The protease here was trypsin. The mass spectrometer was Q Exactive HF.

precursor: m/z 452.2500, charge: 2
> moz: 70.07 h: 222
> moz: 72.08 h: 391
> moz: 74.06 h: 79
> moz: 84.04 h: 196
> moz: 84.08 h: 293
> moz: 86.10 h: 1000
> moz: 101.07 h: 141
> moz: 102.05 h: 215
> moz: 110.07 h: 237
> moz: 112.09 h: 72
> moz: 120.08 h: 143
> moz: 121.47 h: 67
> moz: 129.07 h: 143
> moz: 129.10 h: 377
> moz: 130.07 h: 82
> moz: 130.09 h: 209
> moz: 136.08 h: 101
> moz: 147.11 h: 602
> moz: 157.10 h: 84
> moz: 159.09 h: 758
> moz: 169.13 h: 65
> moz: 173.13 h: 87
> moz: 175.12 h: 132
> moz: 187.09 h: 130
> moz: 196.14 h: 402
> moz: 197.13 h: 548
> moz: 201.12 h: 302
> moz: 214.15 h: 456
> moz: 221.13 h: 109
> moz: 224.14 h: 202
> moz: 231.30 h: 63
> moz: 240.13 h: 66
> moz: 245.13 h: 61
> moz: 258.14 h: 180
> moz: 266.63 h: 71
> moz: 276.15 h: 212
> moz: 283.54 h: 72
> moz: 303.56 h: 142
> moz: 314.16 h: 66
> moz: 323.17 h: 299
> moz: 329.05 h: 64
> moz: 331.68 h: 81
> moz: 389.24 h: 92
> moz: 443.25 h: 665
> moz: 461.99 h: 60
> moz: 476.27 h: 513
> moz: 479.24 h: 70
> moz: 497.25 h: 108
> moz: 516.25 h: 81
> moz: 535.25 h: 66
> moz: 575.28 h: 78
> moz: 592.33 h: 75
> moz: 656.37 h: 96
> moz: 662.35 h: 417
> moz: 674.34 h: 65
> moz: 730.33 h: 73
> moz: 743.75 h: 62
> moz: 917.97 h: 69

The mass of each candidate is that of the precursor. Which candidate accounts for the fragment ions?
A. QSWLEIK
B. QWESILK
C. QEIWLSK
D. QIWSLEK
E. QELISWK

QIWSLEK, candidate D. In terms of matched b and y ions, the counts are 2 for A, 1 for B, 1 for C, 6 for D and 1 for E.

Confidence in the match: secure
Labelled peaks: imm. E-H2O 84.04 | imm. K-NH3 84.08 | imm. L/I 86.10 | a1 101.07 | imm. E 102.05 | y1-H2O 129.10 | y1-NH3 130.09 | y1 147.11 | imm. W 159.09 | internal SL-CO 173.13 | internal SL 201.12 | a2 214.15 | b2-H2O 224.14 | y2-H2O 258.14 | y2 276.15 | y5-NH3++ 323.17 | y5++ 331.68 | y3 389.24 | parent-H2O++ 443.25 | y4 476.27 | b4-H2O 497.25 | y5 662.35